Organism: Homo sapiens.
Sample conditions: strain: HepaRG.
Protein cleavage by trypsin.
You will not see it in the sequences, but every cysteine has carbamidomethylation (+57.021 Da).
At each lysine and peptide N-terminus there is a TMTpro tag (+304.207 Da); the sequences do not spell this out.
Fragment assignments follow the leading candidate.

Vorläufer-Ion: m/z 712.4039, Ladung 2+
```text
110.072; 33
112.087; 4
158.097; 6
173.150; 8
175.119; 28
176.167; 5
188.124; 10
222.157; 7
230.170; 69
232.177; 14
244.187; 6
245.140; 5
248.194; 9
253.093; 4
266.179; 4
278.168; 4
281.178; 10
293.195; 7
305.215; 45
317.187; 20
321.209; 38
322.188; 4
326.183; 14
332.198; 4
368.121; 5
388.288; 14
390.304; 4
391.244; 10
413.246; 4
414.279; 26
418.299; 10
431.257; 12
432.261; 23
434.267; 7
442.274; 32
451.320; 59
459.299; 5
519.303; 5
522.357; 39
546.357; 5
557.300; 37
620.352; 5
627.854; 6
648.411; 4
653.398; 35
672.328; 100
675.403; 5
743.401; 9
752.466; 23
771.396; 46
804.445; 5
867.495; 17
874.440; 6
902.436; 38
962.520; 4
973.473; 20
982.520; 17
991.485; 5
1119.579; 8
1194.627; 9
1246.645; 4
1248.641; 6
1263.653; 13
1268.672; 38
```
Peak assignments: 451.320 y1+, 522.357 y2+, 653.398 y3+, 752.466 y4+, 867.495 y5+, 982.520 y6+, 442.274 b1+, 557.300 b2+, 672.328 b3+, 771.396 b4+, 902.436 b5+, 973.473 b6+, 414.279 a1+, 743.401 a4+, 874.440 a5+, 110.072 imm H, 305.215 intact tag
Best candidate: HDDVMAK [fairly confident]
Modified residues: only the fixed ones; Theoretical neutral mass: 1422.7786 Da; Intensity explained: 54%; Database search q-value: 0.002; Protein: 26S proteasome non-ATPase regulatory subunit 1 (PSMD1, Q99460); Organism: Homo sapiens; Stretches of unproven order: none